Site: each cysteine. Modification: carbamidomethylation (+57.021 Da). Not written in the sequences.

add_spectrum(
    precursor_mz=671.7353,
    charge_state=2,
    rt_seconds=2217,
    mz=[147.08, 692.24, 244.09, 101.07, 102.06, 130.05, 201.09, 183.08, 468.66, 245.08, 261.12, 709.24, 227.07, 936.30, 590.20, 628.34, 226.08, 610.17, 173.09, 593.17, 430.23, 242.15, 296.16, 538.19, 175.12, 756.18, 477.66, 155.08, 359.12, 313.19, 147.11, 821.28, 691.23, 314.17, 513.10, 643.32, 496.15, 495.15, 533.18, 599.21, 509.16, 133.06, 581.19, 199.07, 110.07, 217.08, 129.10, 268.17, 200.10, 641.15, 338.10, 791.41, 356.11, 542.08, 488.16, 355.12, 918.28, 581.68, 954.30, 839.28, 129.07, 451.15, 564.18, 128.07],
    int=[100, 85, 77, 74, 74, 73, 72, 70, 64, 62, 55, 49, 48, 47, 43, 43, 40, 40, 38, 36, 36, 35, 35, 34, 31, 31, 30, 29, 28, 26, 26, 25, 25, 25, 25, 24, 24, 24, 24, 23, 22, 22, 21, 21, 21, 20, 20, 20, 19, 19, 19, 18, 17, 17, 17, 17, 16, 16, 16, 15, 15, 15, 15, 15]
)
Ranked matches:
1. EALQDVEDENQ, carrying an iron(III) ion in place of three protons (+52.911 Da) at an undetermined site - fairly confident
Protein match: 14-3-3 protein epsilon (YWHAE, P62258)
Matched peaks: 147.08 y1; 261.12 y2; 201.09 b2; 314.17 b3; 610.17 b5; 709.24 b6; 129.07 y1-18; 130.05 y1-17; 244.09 y2-17; 488.16 y4-17; 183.08 b2-18; 296.16 b3-18; 691.23 b6-18; 102.06 a1; 173.09 a2; 313.19 internal ALQ; 359.12 internal DEN; 509.16 internal LQD[Cation:Fe]V; 101.07 imm. Q

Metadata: Source species: Homo sapiens. The study maps proteins released by human myeloid cells undergoing TNF-induced apoptosis or necroptosis using label-free proteomics in time-course experiments. These runs are total proteomes of cells treated with vehicle, a caspase inhibitor, or TNF plus a SMAC mimetic for 1 to 7 hours. Sample details: time: 7 h; method: label-free. The protein sample was treated with trypsin for digestion. The technique used to fragment the peptides was HCD.